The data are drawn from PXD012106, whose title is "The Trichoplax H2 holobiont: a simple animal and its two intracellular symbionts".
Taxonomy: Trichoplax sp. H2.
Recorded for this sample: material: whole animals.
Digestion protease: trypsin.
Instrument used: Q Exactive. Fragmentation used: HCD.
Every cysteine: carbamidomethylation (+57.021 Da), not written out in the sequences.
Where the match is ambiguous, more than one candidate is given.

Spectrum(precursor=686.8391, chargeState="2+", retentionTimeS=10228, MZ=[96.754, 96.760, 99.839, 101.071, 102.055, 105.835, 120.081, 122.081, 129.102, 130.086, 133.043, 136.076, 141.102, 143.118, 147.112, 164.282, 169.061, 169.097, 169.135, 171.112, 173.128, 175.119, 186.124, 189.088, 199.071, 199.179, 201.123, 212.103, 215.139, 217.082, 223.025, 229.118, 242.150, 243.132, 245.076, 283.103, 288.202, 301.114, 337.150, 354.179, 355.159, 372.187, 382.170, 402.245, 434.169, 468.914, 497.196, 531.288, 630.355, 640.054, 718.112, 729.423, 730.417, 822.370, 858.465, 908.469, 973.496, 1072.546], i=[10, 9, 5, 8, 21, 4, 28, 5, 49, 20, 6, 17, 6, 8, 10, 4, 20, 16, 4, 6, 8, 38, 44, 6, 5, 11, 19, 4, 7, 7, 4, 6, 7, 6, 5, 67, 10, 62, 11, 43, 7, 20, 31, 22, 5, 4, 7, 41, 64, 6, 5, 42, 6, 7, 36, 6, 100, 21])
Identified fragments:
m/z 175.119: y1 +R
m/z 288.202: y2 +L
m/z 402.245: y3 +N
m/z 531.288: y4 +E
m/z 630.355: y5 +V
m/z 729.423: y6 +V
m/z 858.465: y7 +E
m/z 973.496: y8 +D
m/z 301.114: b3 +EGN
m/z 169.061: b2-H2O
m/z 283.103: b3-H2O
m/z 382.170: b4-H2O
m/z 497.196: b5-H2O
m/z 102.055: a1
m/z 201.123: int(EV-CO)
m/z 217.082: int(DE-CO)
m/z 229.118: int(EV)
m/z 245.076: int(DE)
Call: EGNVDEVVENLR (prob. 0.99)
Chemical formula: C56H93N17O23
Theoretical neutral mass: 1371.6630 Da
Precursor error: +0.5 ppm
Matched intensity: 57%
Backbone bonds with an ion: 9 of 11
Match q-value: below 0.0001
Protein: Extracellular Endonuclease subunit A domain-containing protein (TRIADDRAFT_58865, B3S3W0)
Location: 360-371
Observed mass: 1371.664 Da